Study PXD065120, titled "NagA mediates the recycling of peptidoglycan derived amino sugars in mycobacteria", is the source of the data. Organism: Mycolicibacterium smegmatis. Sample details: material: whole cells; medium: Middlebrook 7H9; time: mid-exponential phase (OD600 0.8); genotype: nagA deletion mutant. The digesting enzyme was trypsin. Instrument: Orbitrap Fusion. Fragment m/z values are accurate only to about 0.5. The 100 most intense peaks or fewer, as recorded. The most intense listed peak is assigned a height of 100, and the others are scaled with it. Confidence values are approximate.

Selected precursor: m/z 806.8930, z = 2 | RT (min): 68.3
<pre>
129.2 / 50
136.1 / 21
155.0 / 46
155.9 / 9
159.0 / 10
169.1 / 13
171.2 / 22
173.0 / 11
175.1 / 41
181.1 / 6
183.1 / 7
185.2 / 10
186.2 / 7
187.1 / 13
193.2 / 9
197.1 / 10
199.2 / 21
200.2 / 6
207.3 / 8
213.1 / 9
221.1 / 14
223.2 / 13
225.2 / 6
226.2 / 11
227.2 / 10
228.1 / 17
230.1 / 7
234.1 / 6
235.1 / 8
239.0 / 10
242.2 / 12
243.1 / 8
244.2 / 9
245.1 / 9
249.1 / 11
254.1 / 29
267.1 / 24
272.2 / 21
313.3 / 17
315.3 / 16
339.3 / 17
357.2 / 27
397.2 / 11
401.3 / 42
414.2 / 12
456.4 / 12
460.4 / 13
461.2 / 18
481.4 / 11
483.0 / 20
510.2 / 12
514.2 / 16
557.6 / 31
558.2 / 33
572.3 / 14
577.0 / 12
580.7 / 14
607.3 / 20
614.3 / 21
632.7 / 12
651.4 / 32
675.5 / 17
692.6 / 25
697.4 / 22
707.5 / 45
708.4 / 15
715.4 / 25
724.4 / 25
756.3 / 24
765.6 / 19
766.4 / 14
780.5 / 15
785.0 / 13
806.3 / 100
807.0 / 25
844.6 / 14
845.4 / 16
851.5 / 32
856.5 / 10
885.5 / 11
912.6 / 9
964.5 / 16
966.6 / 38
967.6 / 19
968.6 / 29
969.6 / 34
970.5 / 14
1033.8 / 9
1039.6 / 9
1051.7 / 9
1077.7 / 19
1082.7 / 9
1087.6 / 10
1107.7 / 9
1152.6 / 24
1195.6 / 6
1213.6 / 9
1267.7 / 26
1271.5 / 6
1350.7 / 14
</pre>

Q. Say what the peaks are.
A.
m/z 175.1: y1 +R
m/z 401.3: y3 +LL
m/z 514.2: y4 +I
m/z 651.4: y5 +H
m/z 780.5: y6 +E
m/z 851.5: y7 +A
m/z 966.6: y8 +D
m/z 1152.6: y9 +W
m/z 577.0: y9^2
m/z 1267.7: y10 +D
m/z 756.3: y12^2 +PM[Oxidation]
m/z 199.2: b2 +TP
m/z 461.2: b4 +M[Oxidation]D
m/z 181.1: b2-18
m/z 171.2: a2
m/z 159.0: imm W
m/z 967.6: y8 isotope

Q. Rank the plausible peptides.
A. TPM[Oxidation]DWDAEHILLR, 0.99